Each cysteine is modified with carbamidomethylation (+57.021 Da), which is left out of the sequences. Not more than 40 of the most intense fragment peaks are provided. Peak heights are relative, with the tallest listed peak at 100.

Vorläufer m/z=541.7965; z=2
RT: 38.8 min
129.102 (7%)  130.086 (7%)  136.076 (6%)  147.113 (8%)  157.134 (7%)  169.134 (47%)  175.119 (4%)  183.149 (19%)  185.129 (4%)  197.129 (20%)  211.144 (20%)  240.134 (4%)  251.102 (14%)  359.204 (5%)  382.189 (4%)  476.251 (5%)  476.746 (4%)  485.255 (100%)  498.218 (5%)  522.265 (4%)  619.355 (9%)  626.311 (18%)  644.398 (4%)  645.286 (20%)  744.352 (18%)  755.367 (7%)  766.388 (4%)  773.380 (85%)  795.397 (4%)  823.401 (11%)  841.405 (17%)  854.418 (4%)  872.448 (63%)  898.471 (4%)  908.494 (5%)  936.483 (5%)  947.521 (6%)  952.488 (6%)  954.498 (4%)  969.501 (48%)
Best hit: LPVFSLQEK plus a sodium ion in place of a proton (+21.982 Da), site not determined (fairly confident, 90%)
Organism: Homo sapiens
Observed mass: 1081.578 Da
Assignments: {"129.10": "y1-18", "130.09": "y1-17", "147.11": "y1", "169.13": "PV-28 internal", "183.15": "a2", "197.13": "PV internal", "211.14": "b2", "476.25": "y8-18^2", "476.75": "y8-17^2", "485.26": "y8^2", "626.31": "y5", "755.37": "y6-18", "773.38": "y6", "872.45": "y7", "936.48": "b8", "969.50": "y8"}

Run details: In terms of species, the sample is from Homo sapiens. Protease: trypsin. The spectra come from Q Exactive, and fragmentation was by HCD.